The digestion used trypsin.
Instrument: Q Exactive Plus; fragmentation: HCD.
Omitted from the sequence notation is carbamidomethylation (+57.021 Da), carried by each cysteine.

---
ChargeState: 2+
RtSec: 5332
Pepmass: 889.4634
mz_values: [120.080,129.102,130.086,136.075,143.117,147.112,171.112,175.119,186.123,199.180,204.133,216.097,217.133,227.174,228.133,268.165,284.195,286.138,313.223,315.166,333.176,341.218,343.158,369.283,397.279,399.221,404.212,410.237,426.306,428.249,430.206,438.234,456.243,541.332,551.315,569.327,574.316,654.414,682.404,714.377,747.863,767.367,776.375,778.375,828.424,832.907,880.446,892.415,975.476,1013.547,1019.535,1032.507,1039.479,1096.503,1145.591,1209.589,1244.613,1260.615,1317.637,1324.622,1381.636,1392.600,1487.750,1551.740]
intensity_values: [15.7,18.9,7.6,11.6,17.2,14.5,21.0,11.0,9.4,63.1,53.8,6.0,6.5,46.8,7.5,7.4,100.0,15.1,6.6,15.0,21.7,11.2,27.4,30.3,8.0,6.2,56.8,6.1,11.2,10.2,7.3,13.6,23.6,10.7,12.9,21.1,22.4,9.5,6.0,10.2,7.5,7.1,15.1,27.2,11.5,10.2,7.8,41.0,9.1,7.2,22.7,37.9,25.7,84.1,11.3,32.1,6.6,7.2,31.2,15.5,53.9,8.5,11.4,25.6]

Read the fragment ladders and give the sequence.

The precursor has m/z 889.4634 and charge 2+, which gives a neutral mass of 1776.912 Da.

y series (read from the C-terminus; start 19.018, water plus a proton):
y1 147.112: +128.094 = K
y2 204.133: +57.021 = G
y3 333.176: +129.043 = E
y4 404.212: +71.036 = A
y6 574.316: +170.104 = a gap that could be A + V, or G + L/I
y8 778.375: +204.059 = a gap that could be G + M(+15.99)
y9 892.415: +114.040 = N
y10 1039.479: +147.064 = F
y11 1096.503: +57.024 = G
y12 1209.589: +113.086 = L/I
y13 1324.622: +115.033 = D
y14 1381.636: +57.014 = G
y16 1551.740: +170.104 = a gap that could be A + V, or G + L/I
The whole peptide (MH+) lies 226.18 above the last y ion, matching a gap consistent with L/I + L/I

b ladder from the N-terminus, baseline proton = 1.007:
b2 227.174: +226.167 = a gap consistent with L/I + L/I
b3 284.195: +57.021 = G
b4 397.279: +113.084 = L/I
b6 569.327: +172.048 = a gap that could be D + G
b7 682.404: +113.077 = L/I

Reading, N- to C-terminus: [226.167 Da]GLGDLGFN[204.059 Da][170.104 Da]AEGK (unresolved stretches are given as masses). Each L may be isoleucine.

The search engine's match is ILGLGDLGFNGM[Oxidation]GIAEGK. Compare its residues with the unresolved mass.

IL weighs 226.168, for the gap of 226.167.
GM[Oxidation] weighs 204.057, for the gap of 204.059.
GI weighs 170.106, for the gap of 170.104.
Calculated mass 1776.908 Da; observed 1776.912 Da.

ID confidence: 99%
Marked peaks: 147.112 (y1), 204.133 (y2), 333.176 (y3), 404.212 (y4), 574.316 (y6), 778.375 (y8), 892.415 (y9), 1039.479 (y10), 1096.503 (y11), 1209.589 (y12), 1324.622 (y13), 1381.636 (y14), 747.863 (y15²⁺), 1551.740 (y16), 776.375 (y16²⁺), 832.907 (y17²⁺), 227.174 (b2), 284.195 (b3), 397.279 (b4), 569.327 (b6), 682.404 (b7), 129.102 (y1-H2O), 130.086 (y1-NH3), 186.123 (y2-H2O), 315.166 (y3-H2O), 714.377 (y8-CH4SO), 1032.507 (y11-CH4SO), 1145.591 (y12-CH4SO), 1260.615 (y13-CH4SO), 1317.637 (y14-CH4SO), 1487.750 (y16-CH4SO), 767.367 (y16-H2O²⁺), 551.315 (b6-H2O), 199.180 (a2), 369.283 (a4), 541.332 (a6), 654.414 (a7), 880.446 (precursor-H2O²⁺), 143.117 (int. LG-CO), 171.112 (int. LG), 228.133 (int. GLG), 286.138 (int. LGD), 341.218 (int. LGLG), 343.158 (int. GLGD), 399.221 (int. LGDL), 120.080 (Imm-F)